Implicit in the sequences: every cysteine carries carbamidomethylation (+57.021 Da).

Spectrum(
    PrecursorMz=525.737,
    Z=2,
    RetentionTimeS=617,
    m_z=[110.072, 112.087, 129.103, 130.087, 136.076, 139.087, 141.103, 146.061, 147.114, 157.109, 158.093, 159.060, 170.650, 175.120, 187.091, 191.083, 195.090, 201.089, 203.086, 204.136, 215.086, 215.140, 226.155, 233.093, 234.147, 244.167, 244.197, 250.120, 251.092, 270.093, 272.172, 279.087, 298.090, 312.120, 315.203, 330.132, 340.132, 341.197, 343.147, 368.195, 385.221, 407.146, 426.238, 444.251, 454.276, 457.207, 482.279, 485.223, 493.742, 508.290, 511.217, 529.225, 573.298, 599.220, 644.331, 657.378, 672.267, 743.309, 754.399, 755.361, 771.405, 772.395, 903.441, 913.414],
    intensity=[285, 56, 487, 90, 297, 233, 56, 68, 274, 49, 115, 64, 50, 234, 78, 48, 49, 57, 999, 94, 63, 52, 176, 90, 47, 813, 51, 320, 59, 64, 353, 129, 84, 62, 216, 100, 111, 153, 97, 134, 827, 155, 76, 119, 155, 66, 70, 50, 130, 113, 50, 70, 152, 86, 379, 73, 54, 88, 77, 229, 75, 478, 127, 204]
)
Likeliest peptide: M(+15.99)MQAEEAPK 90%; alternatively MM(+15.99)QAEEAPK 10%
Calculated monoisotopic mass: 1049.4522 Da; From protein: Calcium-transporting ATPase type 2C member 1 (ATP2C1, P98194); Protein's organism: Homo sapiens; Neutral mass: 1049.459 Da; Order not shown by the fragments: none
Explained peaks (top candidate):
* 147.114 = y1
* 244.167 = y2
* 315.203 = y3
* 444.251 = y4
* 573.298 = y5
* 644.331 = y6
* 772.395 = y7
* 903.441 = y8
* 279.087 = b2
* 407.146 = b3
* 129.103 = y1-H2O
* 130.087 = y1-NH3
* 226.155 = y2-H2O
* 426.238 = y4-H2O
* 755.361 = y7-NH3
* 215.086 = b2-CH4SO
* 343.147 = b3-CH4SO
* 743.309 = b7-CH4SO
* 251.092 = a2
* 493.742 = precursor-CH4SO^2+
* 312.120 = int. AEE-H2O
* 330.132 = int. AEE

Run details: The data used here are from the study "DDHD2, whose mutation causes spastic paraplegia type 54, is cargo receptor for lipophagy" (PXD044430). Sampled organism(s): Homo sapiens. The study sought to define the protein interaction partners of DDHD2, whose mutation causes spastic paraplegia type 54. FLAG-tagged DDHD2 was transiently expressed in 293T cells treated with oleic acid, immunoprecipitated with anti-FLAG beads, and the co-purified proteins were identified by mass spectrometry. The sample: strain: 293T; material: cell lysate; genotype: FLAG-DDHD2 overexpression; treatment: oleic acid; extract: anti-FLAG immunoprecipitation. Proteolysis was carried out with trypsin. Peptides were fragmented with HCD and the spectra were recorded on Orbitrap Fusion Lumos.